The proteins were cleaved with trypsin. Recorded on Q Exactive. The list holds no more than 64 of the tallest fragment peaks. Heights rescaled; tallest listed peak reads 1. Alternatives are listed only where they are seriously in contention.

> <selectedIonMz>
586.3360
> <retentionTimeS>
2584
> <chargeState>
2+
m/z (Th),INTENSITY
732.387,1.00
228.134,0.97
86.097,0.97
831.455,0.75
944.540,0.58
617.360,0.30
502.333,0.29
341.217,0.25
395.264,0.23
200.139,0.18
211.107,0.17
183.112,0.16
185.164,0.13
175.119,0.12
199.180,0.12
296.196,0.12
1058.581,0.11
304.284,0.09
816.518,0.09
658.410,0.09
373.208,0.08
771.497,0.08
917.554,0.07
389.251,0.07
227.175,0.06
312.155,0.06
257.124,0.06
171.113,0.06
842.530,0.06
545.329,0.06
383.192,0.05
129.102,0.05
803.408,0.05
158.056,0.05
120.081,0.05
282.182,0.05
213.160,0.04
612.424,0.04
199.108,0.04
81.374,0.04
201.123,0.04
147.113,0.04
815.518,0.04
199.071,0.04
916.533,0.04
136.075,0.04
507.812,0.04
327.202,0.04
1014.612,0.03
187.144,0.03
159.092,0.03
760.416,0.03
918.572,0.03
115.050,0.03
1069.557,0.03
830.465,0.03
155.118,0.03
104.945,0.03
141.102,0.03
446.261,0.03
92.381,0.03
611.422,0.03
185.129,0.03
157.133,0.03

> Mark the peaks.
175.12: y1; 389.25: y3; 502.33: y4; 617.36: y5; 732.39: y6; 831.46: y7; 944.54: y8; 1058.58: y9; 228.13: b2; 341.22: b3; 211.11: b2-NH3; 200.14: a2; 185.16: internal LV-CO; 213.16: internal LV; 327.20: internal NLV; 86.10: immonium L/I

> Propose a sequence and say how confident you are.
LNLVDDLTLR [99%]

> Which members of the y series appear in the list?
y1, y3, y4, y5, y6, y7, y8 and y9.

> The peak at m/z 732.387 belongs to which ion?
mz=732.387; ion=y6; description=the last 6 residues (DDLTLR), charge 1+

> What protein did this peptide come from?
Eukaryotic translation initiation factor 6 (EIF6, S7UJK7), residues 247 to 256.